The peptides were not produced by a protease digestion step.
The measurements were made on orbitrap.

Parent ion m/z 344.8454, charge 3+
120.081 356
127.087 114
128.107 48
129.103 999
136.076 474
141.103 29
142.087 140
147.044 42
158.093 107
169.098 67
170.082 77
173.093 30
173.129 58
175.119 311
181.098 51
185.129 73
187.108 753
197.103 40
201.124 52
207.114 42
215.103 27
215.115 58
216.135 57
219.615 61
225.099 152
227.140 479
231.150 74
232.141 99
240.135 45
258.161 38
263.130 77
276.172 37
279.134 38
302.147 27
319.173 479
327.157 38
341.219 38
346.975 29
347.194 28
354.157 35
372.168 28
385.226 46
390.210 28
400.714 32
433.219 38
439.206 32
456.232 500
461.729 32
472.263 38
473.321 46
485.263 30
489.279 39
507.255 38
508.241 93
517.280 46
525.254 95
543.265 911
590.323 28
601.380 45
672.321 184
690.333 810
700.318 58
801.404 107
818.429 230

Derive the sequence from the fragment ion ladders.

The precursor's neutral mass is 1031.514 Da, given m/z 344.8454 and charge 3+.

y-ion ladder, read starting at the C-terminus, from H2O plus a proton (19.018):
y1 175.119: +156.101 = R
y2 232.141: +57.022 = G
y3 319.173: +87.032 = S
y4 456.232: +137.059 = H
y5 543.265: +87.033 = S
y6 690.333: +147.068 = F
y7 818.429: +128.096 = K
Whole peptide (MH+) minus the last y ion: 214.09 = possibly D + V

These steps get as far as <gap 214.09>KFSHSGR, leaving the gaps open.

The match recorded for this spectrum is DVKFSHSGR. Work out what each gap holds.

Gap 214.09 -> DV (214.095)
Its calculated mass is 1031.515 Da, and the precursor gives 1031.514.

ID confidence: 0.99
Peaks accounted for: imm. F at 120.08, y1-NH3 at 158.09, y1 at 175.12, a2 at 187.11, internal SH-CO at 197.10, b2 at 215.10, y2-NH3 at 215.12, y4-H2O^2+ at 219.62, internal SH at 225.10, y2 at 232.14, y5-H2O^2+ at 263.13, internal KF at 276.17, y3-NH3 at 302.15, y3 at 319.17, internal FSH-H2O at 354.16, internal FSH at 372.17, y7-H2O^2+ at 400.71, y4-NH3 at 439.21, y4 at 456.23, y5-H2O at 525.25, y5 at 543.27, y6-H2O at 672.32, y6 at 690.33, y7 at 818.43